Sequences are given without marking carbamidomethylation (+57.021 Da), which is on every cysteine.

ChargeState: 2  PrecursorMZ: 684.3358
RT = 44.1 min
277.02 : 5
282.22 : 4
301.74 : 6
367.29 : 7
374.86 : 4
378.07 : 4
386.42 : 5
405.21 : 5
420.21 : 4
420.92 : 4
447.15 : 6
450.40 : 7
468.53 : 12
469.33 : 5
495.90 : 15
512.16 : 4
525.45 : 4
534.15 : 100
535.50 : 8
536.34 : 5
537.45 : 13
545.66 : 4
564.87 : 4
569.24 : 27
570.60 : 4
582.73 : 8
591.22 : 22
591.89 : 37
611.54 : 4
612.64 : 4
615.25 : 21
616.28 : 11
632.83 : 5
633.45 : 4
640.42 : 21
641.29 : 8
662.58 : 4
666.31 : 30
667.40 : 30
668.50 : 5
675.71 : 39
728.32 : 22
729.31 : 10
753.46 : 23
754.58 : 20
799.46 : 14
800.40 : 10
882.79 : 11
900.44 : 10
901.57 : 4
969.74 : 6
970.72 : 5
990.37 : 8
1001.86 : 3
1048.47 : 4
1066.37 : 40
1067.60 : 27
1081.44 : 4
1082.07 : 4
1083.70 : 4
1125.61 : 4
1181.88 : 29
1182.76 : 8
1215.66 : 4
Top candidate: GEDPSELATTVDK(+6)
Reliability: firm
Could also be: none in contention
Calculated mass: 1366.6559 Da
Intensity explained: 57%
Bond coverage: 9 of 12
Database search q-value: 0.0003
Measured neutral mass: 1366.657 Da
Peak assignments: y3 (367.29), y4 (468.53), y5 (569.24), y6 (640.42), y7 (753.46), y9 (969.74), y10 (1066.37), y10^2 (534.15), y11 (1181.88), y11^2 (591.22), b6 (615.25), b7 (728.32), b8 (799.46), b9 (900.44), b12 (1215.66), y4-H2O (450.40), y10-H2O (1048.47), prec-H2O^2 (675.71), b6 M+1 (616.28), y6 M+1 (641.29), b7 M+1 (729.31), b9 M+1 (901.57), y11 M+1 (1182.76)

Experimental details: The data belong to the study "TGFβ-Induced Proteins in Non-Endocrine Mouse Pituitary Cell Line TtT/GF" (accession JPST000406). Derived from Mus musculus. The digestion used trypsin. The measurements were made on LTQ Orbitrap. Expect fragment mass errors of up to 0.5 m/z.